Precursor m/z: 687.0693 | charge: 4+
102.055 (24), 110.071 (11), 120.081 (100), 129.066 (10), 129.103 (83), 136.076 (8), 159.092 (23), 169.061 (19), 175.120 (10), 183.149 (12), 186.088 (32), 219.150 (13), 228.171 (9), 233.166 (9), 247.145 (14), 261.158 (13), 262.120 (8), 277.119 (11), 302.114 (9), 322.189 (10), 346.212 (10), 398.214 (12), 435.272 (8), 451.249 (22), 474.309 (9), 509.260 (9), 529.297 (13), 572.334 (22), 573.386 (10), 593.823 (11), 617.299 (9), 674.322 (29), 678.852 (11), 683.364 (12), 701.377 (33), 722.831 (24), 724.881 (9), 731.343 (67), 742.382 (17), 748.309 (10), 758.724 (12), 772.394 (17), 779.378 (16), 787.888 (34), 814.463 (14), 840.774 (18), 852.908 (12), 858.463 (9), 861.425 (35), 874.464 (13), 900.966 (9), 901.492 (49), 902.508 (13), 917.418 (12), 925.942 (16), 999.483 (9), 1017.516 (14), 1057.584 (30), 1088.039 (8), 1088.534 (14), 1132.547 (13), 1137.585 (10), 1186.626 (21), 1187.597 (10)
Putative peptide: GQWDFNFEFLNNTDFQSKEHGGK, near certain
Mods: none
Chemical formula: C124H169N33O39
Error: +8.2 ppm
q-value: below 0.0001
Protein's organism: Nitratidesulfovibrio vulgaris
Precursor neutral mass: 2744.248 Da
Stretches of unproven order: G1-Q2, W3-N6, F15-Q16, S17-E19, G21-K23
Interpreted peaks:
m/z 102.055: imm. E
m/z 110.071: imm. H
m/z 120.081: imm. F
m/z 129.103: y1-H2O
m/z 159.092: imm. W
m/z 169.061: b2-NH3
m/z 186.088: b2
m/z 261.158: y3
m/z 262.120: FN internal
m/z 277.119: FE internal
m/z 302.114: WD internal
m/z 398.214: y4
m/z 509.260: y9^2
m/z 617.299: y11^2
m/z 674.322: y12^2
m/z 722.831: y13-NH3^2
m/z 731.343: y13^2
m/z 742.382: y7
m/z 748.309: b6
m/z 779.378: y14-NH3^2
m/z 787.888: y14^2
m/z 852.908: y15-NH3^2
m/z 861.425: y15^2
m/z 917.418: y16-NH3^2
m/z 925.942: y16^2
m/z 999.483: y17^2
m/z 1017.516: y9
m/z 1132.547: y10
Probable second peptide in the scan: KVFVVMDKSGIDEIEGVSIEHLFR [z=4] - y1 175.120, b2 228.171, y2 322.189, y3 435.272, b4 474.309, y4 572.334, y5 701.377, y6 814.463, y7 901.492, y9 1057.584, y10 1186.626

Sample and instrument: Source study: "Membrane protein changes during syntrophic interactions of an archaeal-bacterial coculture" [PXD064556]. Organisms in this study: Nitratidesulfovibrio vulgaris str. Hildenborough and Methanococcus maripaludis S2. Recorded for this sample: material: whole cells; medium: CCMA medium, anaerobic, 37 °C; time: stationary phase. The protein sample was treated with trypsin for digestion. Mass spectrometer Orbitrap Exploris 480, fragmentation HCD.